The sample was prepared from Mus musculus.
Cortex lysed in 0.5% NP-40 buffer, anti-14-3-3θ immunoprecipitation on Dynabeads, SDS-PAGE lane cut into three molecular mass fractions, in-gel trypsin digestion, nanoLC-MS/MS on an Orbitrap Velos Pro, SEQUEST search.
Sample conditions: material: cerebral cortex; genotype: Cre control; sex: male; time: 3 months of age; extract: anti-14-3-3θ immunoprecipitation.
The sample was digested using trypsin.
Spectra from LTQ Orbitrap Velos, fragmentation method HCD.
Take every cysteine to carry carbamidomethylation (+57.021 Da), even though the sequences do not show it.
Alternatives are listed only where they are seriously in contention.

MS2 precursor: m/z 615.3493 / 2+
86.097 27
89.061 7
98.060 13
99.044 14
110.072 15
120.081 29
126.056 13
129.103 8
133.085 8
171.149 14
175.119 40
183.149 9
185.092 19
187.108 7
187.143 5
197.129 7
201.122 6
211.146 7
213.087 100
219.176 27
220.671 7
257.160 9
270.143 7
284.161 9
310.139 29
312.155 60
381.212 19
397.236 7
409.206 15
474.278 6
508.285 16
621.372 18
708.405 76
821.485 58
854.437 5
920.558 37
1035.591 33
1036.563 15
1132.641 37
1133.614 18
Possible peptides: {"PPDVISLSFVR": "very strong"}
Modified residues: none; Molecular formula: C57H92N14O16; Monoisotopic mass: 1228.6816 Da; Error: +2.0 ppm; Matched intensity: 73%; Protein: Leucine-rich glioma-inactivated protein 1 (Lgi1, Q9JIA1); Location: 66-76; Observed mass: 1228.684 Da
Fragment annotation:
86.097 27 imm. L/I
89.061 7 unassigned
98.060 13 unassigned
99.044 14 unassigned
110.072 15 unassigned
120.081 29 imm. F
126.056 13 unassigned
129.103 8 unassigned
133.085 8 unassigned
171.149 14 unassigned
175.119 40 y1
183.149 9 unassigned
185.092 19 int. PD-CO
187.108 7 unassigned
187.143 5 unassigned
197.129 7 unassigned
201.122 6 int. IS
211.146 7 unassigned
213.087 100 int. PD
219.176 27 unassigned
220.671 7 unassigned
257.160 9 y2-NH3
270.143 7 unassigned
284.161 9 unassigned
310.139 29 b3
312.155 60 int. PDV
381.212 19 a4
397.236 7 unassigned
409.206 15 b4
474.278 6 unassigned
508.285 16 y4
621.372 18 y5
708.405 76 y6
821.485 58 y7
854.437 5 unassigned
920.558 37 y8
1035.591 33 y9
1036.563 15 unassigned
1132.641 37 y10
1133.614 18 unassigned